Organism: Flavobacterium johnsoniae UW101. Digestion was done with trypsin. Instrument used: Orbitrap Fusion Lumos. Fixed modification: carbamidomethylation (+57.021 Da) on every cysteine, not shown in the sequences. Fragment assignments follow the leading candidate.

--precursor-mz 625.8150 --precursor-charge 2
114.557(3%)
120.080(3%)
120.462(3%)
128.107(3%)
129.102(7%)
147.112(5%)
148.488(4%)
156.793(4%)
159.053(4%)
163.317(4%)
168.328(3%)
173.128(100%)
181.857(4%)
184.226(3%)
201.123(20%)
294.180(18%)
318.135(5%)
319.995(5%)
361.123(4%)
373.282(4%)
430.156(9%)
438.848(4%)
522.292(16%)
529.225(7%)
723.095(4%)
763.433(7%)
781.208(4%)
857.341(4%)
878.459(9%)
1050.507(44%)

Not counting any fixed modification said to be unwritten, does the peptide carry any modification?
No, none.

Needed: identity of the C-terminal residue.
Lysine, i.e. K.

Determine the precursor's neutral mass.
Neutral mass = 2 × (m/z − 1.00728) = 1249.615 Da.

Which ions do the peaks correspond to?
a2 (173.128) | y10 (1050.507) | b2 (201.123) | y2 (294.180) | y4 (522.292) | y8 (878.459) | y7 (763.433) | y1-H2O (129.102) | y1 (147.112) | imm. F (120.080)

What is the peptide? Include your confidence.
{"SIGDDAAVLDFK": "99%"}